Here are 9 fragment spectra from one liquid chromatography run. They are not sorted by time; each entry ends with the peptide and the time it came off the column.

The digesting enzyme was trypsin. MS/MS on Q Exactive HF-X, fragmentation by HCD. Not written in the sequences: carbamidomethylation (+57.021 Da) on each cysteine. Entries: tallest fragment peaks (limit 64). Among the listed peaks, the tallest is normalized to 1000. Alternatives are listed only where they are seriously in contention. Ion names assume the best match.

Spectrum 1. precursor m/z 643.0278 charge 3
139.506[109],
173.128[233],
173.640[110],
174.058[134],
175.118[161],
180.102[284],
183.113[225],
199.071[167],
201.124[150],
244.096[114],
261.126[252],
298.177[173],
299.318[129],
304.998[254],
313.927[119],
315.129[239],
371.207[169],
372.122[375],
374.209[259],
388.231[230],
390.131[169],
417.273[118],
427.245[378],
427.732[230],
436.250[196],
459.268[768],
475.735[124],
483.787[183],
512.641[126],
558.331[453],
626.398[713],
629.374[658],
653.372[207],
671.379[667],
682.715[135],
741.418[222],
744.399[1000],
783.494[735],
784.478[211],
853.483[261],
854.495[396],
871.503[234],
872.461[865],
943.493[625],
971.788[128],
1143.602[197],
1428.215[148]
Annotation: 173.128 is internal TV-CO, 175.118 is y1, 183.113 is internal TV-H2O, 201.124 is internal TV, 261.126 is b2, 298.177 is internal PTV, 315.129 is internal AQD, 371.207 is y3-NH3, 374.209 is b3, 388.231 is y3, 427.732 is y8-H2O++, 459.268 is y4, 558.331 is y5, 629.374 is y6, 653.372 is b6-H2O, 671.379 is b6, 744.399 is y7, 784.478 is b7, 853.483 is b8-H2O, 871.503 is b8, 872.461 is y8, 943.493 is y9, 1143.602 is y11
Best match: LM(+15.99)LPTVISLAQDAVANVR [0.99]
RT: 95.1 min

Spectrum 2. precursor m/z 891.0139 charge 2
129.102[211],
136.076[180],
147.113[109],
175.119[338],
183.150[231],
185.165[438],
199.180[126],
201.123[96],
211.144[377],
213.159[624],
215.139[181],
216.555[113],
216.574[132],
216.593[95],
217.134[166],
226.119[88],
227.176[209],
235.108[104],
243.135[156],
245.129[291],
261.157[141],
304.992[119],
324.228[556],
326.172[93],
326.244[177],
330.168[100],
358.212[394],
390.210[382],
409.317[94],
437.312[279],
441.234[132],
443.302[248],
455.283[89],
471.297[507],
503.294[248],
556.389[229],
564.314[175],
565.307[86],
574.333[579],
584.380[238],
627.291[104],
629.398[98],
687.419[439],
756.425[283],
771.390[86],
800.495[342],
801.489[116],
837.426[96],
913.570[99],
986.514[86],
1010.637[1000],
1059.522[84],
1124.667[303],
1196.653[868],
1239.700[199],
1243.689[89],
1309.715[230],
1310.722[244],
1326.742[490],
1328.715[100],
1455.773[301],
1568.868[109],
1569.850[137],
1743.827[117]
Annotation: 175.119 is y1, 183.150 is internal PI-CO, 185.165 is a2, 199.180 is internal LL-CO, 211.144 is internal PI, 213.159 is b2, 215.139 is internal LE-CO, 227.176 is internal LL, 243.135 is internal LE, 324.228 is internal PII, 326.244 is b3, 330.168 is internal LES, 390.210 is y4, 437.312 is internal PIIL, 455.283 is b4, 503.294 is y5, 574.333 is y6, 687.419 is y7, 771.390 is b7, 800.495 is y8, 913.570 is y9, 1010.637 is y10, 1124.667 is y11, 1239.700 is y12, 1309.715 is y13-NH3, 1310.722 is y13-NH3 M+1, 1326.742 is y13, 1455.773 is y14, 1568.868 is y15
Best match: VLLESDNPIILALGTGR [0.99]
RT: 93.2 min

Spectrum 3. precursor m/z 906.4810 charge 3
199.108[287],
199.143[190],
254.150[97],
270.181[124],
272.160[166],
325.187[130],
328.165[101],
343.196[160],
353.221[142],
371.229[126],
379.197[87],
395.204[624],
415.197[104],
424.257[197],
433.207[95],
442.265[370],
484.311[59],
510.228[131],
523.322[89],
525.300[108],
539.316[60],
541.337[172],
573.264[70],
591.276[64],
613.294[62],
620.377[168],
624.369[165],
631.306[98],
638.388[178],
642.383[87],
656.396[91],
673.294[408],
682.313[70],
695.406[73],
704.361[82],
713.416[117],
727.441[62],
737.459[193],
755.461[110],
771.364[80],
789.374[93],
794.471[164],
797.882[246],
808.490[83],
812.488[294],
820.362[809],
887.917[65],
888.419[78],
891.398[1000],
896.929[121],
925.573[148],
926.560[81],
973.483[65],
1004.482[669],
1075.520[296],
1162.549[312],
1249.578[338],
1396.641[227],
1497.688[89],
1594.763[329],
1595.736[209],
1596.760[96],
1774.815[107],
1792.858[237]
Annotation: 199.108 is internal PT, 199.143 is b2, 254.150 is internal VAT-H2O, 270.181 is b3, 272.160 is internal VAT, 343.196 is internal VATA, 353.221 is b4-H2O, 371.229 is b4, 395.204 is y3, 424.257 is b5-H2O, 433.207 is internal PTFS, 442.265 is b5, 510.228 is y4, 523.322 is b6-H2O, 541.337 is b6, 573.264 is y10-NH3++, 591.276 is internal PTFSSA, 624.369 is b7-H2O, 631.306 is internal PTPTFS, 642.383 is b7, 673.294 is y5, 737.459 is b8-H2O, 755.461 is b8, 789.374 is y14-NH3++, 794.471 is b9-H2O, 797.882 is y14++, 812.488 is b9, 820.362 is y6, 887.917 is y16-H2O++, 888.419 is y16-NH3++, 891.398 is y7, 896.929 is y16++, 925.573 is b10, 1004.482 is y8, 1075.520 is y9, 1162.549 is y10, 1249.578 is y11, 1396.641 is y12, 1497.688 is y13, 1594.763 is y14, 1792.858 is y16
Best match: VVATAVTLGIPTPTFSSALAFYDGYR [0.99]
RT: 95.2 min

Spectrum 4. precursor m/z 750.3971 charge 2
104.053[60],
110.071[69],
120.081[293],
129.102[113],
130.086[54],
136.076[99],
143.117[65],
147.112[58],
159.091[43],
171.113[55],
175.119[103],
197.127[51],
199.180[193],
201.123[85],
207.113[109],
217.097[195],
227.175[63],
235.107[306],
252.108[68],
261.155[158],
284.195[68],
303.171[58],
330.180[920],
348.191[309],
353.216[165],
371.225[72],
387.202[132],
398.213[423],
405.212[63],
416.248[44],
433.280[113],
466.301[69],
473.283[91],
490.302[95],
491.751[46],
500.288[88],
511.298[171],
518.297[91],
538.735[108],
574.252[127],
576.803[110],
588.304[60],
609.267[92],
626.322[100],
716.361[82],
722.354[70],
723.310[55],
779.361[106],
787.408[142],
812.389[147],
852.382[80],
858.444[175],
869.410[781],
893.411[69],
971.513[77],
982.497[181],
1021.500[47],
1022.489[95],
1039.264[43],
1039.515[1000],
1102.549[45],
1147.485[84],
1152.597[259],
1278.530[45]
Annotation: 110.071 is imm. H, 120.081 is imm. F, 129.102 is y1-H2O, 130.086 is y1-NH3, 143.117 is internal IG-CO, 147.112 is y1, 171.113 is internal IG, 199.180 is internal LI-CO, 201.123 is internal SL, 207.113 is a2, 217.097 is b2-H2O, 227.175 is internal LI, 235.107 is b2, 252.108 is internal HN, 261.155 is y2, 284.195 is internal LIG, 330.180 is b3-H2O, 348.191 is b3, 371.225 is internal SLIG, 398.213 is y3, 490.302 is a5, 491.751 is y9++, 500.288 is b5-H2O, 511.298 is y4, 518.297 is b5, 576.803 is y11++, 626.322 is y5, 812.389 is y7, 852.382 is y8-NH3, 869.410 is y8, 982.497 is y9, 1021.500 is y10-H2O, 1022.489 is y10-NH3, 1039.515 is y10, 1152.597 is y11
Best match: FSLIGIGGEDIHNK [0.99]
RT: 66.3 min

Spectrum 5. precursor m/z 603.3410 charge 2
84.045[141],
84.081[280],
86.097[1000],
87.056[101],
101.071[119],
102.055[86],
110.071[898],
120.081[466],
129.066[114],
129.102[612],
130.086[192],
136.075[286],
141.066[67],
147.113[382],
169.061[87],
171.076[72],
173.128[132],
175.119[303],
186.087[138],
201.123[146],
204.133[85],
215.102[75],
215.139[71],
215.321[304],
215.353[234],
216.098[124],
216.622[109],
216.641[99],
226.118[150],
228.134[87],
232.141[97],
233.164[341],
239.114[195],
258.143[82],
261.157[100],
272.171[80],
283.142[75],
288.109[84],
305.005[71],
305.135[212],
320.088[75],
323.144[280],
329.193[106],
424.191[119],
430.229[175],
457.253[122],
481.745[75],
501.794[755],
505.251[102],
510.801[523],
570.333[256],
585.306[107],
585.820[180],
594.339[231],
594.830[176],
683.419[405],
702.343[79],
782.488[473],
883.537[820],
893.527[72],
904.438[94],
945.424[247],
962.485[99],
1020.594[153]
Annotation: 84.045 is imm. Q-NH3, 86.097 is imm. L/I, 101.071 is imm. Q, 110.071 is imm. H, 169.061 is b2-NH3, 173.128 is internal TV-CO, 175.119 is y1, 186.087 is b2, 201.123 is internal TV, 239.114 is internal HT, 272.171 is y2, 305.135 is b3-H2O, 323.144 is b3, 329.193 is y3, 424.191 is b4, 457.253 is y4, 501.794 is y9-H2O++, 505.251 is b5-H2O, 510.801 is y9++, 570.333 is y5, 594.339 is prec-H2O++, 594.830 is prec-NH3++, 683.419 is y6, 782.488 is y7, 883.537 is y8, 1020.594 is y9
Best match: GQHTVLLQGPR [0.99]
RT: 38.9 min

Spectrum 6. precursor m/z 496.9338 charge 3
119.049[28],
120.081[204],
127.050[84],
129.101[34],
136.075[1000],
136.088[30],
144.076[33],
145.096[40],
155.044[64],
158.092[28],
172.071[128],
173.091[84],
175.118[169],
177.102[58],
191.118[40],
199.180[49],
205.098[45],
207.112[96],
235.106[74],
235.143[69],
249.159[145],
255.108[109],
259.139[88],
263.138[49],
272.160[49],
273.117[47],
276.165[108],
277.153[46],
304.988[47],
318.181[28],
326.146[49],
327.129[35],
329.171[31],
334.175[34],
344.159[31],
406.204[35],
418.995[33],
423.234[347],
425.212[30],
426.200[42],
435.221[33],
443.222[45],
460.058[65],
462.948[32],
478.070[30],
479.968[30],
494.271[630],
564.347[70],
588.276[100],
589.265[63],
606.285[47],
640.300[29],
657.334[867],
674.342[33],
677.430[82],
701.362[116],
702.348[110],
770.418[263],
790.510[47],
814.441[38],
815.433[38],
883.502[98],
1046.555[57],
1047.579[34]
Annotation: 120.081 is imm. F, 136.075 is imm. Y, 144.076 is a2, 145.096 is internal TA-CO, 155.044 is b2-NH3, 158.092 is y1-NH3, 172.071 is b2, 173.091 is internal TA, 175.118 is y1, 207.112 is internal YA-CO, 235.106 is internal YA, 235.143 is internal VY-CO, 249.159 is internal YL-CO, 255.108 is b3-H2O, 259.139 is y2-NH3, 263.138 is internal VY, 272.160 is internal TAV, 273.117 is b3, 276.165 is y2, 277.153 is internal YL, 326.146 is b4-H2O, 327.129 is b4-NH3, 329.171 is y5++, 334.175 is internal AVY, 344.159 is b4, 406.204 is y3-NH3, 423.234 is y3, 425.212 is b5-H2O, 426.200 is b5-NH3, 435.221 is internal TAVY, 443.222 is b5, 494.271 is y4, 588.276 is b6-H2O, 589.265 is b6-NH3, 606.285 is b6, 640.300 is y5-NH3, 657.334 is y5, 701.362 is b7-H2O, 702.348 is b7-NH3, 770.418 is y6, 814.441 is b8-H2O, 815.433 is b8-NH3, 883.502 is y7, 1046.555 is y8
Best match: GNTAVYLLYAFTR [0.99]
RT: 91.4 min

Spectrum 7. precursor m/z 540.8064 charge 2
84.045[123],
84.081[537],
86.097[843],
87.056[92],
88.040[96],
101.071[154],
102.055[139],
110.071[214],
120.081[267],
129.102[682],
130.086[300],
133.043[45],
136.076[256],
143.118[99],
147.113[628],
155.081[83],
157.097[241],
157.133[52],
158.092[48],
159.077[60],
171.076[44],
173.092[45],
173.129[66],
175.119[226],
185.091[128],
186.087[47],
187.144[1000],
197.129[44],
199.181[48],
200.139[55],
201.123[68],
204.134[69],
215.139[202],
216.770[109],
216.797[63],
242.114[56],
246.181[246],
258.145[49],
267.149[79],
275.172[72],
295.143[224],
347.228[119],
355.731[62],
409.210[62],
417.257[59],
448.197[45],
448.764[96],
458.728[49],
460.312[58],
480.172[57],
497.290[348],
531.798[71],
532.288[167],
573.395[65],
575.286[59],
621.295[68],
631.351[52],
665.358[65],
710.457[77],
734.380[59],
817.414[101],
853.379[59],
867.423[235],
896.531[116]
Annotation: 84.045 is imm. E-H2O, 84.081 is imm. K-NH3, 86.097 is imm. L/I, 102.055 is imm. E, 110.071 is imm. H, 129.102 is y1-H2O, 130.086 is y1-NH3, 147.113 is y1, 155.081 is internal PG, 157.097 is a2, 173.129 is internal TV-CO, 185.091 is b2, 187.144 is internal IT-CO, 197.129 is internal IT-H2O, 201.123 is internal TV, 215.139 is internal IT, 242.114 is b3, 246.181 is y2, 347.228 is y3, 355.731 is y6++, 409.210 is b8-H2O++, 448.764 is y8++, 460.312 is y4, 497.290 is y9++, 531.798 is prec-H2O++, 532.288 is prec-NH3++, 573.395 is y5, 621.295 is b6, 710.457 is y6, 734.380 is b7, 817.414 is b8-H2O, 896.531 is y8
Best match: SPGEHLITVK [0.99]
RT: 39.8 min

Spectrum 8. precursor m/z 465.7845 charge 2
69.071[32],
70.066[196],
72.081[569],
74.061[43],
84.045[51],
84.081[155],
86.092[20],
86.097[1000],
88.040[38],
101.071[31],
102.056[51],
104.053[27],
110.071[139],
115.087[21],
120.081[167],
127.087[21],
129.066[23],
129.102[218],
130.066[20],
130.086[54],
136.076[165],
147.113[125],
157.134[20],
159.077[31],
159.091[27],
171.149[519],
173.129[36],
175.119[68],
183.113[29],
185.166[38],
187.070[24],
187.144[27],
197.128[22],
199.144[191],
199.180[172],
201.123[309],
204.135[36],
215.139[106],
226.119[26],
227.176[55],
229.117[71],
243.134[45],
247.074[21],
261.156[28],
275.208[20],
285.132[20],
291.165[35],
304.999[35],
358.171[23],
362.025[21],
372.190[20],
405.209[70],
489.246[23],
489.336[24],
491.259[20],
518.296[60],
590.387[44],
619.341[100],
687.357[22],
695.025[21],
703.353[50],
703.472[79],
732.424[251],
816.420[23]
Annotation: 72.081 is imm. V, 74.061 is imm. T, 84.081 is imm. K-NH3, 86.097 is imm. L/I, 129.102 is y1-H2O, 130.086 is y1-NH3, 147.113 is y1, 171.149 is a2, 187.144 is internal LT-CO, 197.128 is internal LT-H2O, 199.144 is b2, 204.135 is y2, 215.139 is internal LT, 291.165 is y3, 372.190 is internal LNSG, 405.209 is y4, 518.296 is y5, 619.341 is y6, 732.424 is y7
Best match: VVLTLNSGK [0.99]
RT: 46.3 min

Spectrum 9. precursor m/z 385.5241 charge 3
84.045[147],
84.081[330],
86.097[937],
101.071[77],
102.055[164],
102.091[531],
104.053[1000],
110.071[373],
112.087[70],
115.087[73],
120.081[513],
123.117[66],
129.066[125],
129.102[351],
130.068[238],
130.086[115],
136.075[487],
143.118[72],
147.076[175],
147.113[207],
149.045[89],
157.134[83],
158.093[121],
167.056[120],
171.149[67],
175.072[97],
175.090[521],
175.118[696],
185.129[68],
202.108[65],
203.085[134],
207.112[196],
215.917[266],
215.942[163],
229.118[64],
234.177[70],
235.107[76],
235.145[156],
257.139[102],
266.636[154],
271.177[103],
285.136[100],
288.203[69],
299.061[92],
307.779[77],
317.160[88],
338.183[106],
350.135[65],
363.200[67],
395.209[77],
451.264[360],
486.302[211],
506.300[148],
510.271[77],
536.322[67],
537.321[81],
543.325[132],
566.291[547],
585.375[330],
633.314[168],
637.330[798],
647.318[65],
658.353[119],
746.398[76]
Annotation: 86.097 is imm. L/I, 110.071 is imm. H, 112.087 is imm. R-NH3, 120.081 is imm. F, 136.075 is imm. Y, 147.076 is a2, 158.093 is y1-NH3, 175.072 is b2, 175.118 is y1, 266.636 is y4++, 317.160 is y5++, 338.183 is y2, 395.209 is y3, 633.314 is y5, 746.398 is y6
Best match: SSSFLTHGYR [0.99]
RT: 38.9 min